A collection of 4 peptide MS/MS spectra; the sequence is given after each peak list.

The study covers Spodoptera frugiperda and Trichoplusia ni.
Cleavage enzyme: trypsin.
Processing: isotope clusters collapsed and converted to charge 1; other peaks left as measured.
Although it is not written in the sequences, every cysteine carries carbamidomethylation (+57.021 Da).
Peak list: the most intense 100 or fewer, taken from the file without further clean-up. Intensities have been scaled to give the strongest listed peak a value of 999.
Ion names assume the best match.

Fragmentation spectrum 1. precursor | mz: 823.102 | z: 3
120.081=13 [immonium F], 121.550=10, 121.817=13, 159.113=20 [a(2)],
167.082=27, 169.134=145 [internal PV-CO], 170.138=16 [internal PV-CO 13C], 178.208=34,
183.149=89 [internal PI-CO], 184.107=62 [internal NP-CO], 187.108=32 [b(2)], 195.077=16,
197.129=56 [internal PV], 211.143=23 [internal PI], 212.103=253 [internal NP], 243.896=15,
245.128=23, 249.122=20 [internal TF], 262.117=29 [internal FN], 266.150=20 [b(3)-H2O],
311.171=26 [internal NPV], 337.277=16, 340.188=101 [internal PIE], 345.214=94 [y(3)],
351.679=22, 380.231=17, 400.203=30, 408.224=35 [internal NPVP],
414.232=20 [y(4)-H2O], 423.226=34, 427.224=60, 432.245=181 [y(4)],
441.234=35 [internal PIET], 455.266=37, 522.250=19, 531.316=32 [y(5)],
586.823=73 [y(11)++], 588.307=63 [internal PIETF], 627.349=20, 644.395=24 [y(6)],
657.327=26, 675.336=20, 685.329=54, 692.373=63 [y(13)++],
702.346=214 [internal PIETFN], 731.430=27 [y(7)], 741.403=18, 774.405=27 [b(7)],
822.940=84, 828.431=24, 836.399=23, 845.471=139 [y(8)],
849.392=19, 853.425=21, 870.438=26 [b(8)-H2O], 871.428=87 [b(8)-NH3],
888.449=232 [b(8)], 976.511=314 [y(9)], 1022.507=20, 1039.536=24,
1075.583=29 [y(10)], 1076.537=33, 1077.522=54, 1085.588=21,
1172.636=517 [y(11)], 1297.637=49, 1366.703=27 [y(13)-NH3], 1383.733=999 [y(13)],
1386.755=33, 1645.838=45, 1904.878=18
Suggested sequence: VSPIETFNPVPNPVMNSLVSPTK [secure, 99%]

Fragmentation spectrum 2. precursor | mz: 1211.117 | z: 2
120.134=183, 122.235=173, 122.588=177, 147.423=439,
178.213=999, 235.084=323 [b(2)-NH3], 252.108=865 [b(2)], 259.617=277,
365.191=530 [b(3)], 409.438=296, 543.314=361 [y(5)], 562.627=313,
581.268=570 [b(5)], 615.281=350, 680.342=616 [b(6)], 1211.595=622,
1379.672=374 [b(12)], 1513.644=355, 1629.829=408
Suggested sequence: NHLTDVLSQEEIANLSNPVAEK [probable, 90%]

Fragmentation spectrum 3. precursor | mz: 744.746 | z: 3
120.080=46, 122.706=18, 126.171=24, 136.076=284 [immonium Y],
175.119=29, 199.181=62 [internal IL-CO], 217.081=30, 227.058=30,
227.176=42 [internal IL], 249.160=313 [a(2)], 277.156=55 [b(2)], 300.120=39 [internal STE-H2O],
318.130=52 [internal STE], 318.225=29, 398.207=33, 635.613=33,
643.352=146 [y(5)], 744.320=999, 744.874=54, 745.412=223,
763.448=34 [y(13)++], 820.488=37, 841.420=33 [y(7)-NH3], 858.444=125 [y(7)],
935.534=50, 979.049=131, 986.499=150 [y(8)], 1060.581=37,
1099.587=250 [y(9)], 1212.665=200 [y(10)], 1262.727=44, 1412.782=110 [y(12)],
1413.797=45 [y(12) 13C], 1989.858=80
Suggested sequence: LYSTEILSILLQNTPENRK [probable, 90%]

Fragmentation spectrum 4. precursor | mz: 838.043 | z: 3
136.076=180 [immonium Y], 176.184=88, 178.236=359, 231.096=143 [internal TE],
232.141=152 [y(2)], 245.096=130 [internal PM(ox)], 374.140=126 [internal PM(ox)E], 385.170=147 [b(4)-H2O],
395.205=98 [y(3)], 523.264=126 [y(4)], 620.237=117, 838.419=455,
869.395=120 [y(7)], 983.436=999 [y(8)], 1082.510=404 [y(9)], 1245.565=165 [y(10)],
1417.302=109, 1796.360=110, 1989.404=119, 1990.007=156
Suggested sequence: ATTEVPM(ox)EYTQYVNSMQQYGR [probable, 90%]